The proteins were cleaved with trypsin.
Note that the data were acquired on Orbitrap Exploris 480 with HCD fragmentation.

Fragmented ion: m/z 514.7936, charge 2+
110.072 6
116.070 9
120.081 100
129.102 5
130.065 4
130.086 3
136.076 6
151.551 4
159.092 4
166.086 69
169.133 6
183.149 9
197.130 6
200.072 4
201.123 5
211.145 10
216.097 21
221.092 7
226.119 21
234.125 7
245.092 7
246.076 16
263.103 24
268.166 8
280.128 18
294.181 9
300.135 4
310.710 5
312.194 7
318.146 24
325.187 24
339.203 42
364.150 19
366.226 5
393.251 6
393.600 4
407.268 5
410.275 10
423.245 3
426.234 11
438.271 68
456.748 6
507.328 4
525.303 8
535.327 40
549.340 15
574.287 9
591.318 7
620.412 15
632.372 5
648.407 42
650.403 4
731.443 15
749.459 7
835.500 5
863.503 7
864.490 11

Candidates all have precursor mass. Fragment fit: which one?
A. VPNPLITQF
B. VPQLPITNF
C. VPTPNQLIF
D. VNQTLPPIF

Candidate B.

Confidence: fairly high, 95%
Fragment matches: y(1) = 166.086, y(2) = 280.128, y(5) = 591.318, b(2) = 197.130, b(3) = 325.187, b(4) = 438.271, b(5) = 535.327, b(6) = 648.407, b(7) = 749.459, b(8) = 863.503, y(2)-NH3 = 263.103, y(3)-NH3 = 364.150, y(5)-NH3 = 574.287, b(7)-H2O = 731.443, a(2) = 169.133, a(4) = 410.275, a(5) = 507.328, a(6) = 620.412, a(8) = 835.500, int. LP-CO = 183.149, int. LP = 211.145, int. TN = 216.097, int. PQ = 226.119, int. PIT-H2O = 294.181, int. PIT = 312.194, int. PQL = 339.203, int. PITN = 426.234, int. PQLPI = 549.340, imm F = 120.081